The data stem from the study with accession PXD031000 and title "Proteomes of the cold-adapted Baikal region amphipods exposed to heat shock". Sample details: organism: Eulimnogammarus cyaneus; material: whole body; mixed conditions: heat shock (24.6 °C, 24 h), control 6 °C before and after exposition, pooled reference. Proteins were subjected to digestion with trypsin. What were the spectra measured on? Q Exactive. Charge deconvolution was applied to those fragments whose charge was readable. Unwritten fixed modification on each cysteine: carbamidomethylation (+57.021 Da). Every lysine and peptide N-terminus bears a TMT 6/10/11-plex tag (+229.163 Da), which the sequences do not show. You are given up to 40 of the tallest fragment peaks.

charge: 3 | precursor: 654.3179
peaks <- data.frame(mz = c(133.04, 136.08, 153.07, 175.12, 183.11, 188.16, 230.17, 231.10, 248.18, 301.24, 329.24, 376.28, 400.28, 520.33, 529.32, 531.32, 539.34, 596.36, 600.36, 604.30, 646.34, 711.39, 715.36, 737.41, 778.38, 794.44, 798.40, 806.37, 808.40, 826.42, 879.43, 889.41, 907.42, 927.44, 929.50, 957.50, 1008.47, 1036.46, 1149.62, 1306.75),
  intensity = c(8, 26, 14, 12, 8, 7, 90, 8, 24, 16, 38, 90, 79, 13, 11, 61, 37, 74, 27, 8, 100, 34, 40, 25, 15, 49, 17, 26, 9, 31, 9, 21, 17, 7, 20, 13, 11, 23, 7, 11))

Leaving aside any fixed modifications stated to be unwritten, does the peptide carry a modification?
Yes. To report: deamidation on N10.

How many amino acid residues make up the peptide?
The peptide has 13 residues.

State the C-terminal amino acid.
K, that is, lysine.

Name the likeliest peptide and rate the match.
VAMDCTEVDN[+0.9840]GYK
Chance of being right: 99%

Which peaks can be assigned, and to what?
376.28 (y_1); 539.34 (y_2); 596.36 (y_3); 711.39 (y_4); 826.42 (y_5); 329.24 (b_1); 400.28 (b_2); 531.32 (b_3); 646.34 (b_4); 806.37 (b_5); 907.42 (b_6); 1036.46 (b_7); 808.40 (y_5-H2O); 889.41 (b_6-H2O); 301.24 (a_1); 778.38 (a_5); 879.43 (a_6); 1008.47 (a_7); 231.10 (int. TE); 133.04 (C(cam) immonium); 136.08 (Y immonium); 230.17 (whole tag)